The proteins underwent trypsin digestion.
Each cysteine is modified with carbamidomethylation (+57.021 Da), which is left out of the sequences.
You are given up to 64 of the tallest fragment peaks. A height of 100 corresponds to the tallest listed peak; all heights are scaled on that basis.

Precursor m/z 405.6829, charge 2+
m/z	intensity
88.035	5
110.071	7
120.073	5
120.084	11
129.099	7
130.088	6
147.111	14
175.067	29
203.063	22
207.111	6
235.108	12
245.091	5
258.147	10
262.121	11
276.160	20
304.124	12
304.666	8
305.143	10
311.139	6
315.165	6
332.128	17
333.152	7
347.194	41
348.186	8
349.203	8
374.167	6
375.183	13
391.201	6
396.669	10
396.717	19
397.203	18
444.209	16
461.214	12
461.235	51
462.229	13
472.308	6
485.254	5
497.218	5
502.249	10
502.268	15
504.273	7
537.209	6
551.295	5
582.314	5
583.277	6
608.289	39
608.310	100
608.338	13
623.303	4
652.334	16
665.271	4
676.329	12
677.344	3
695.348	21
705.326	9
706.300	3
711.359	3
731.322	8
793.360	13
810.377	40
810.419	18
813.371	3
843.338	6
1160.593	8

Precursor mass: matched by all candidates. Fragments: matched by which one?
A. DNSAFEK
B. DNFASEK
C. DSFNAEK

DSFNAEK, option C. For the b and y ions, the match counts are 3 for A, 3 for B and 7 for C.

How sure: 99%
Identified fragments:
120.084: imm(F)
130.088: y1-NH3
147.111: y1
203.063: b2
258.147: y2-H2O
276.160: y2
332.128: b3-H2O
347.194: y3
444.209: y4-NH3
461.235: y4
608.310: y5
695.348: y6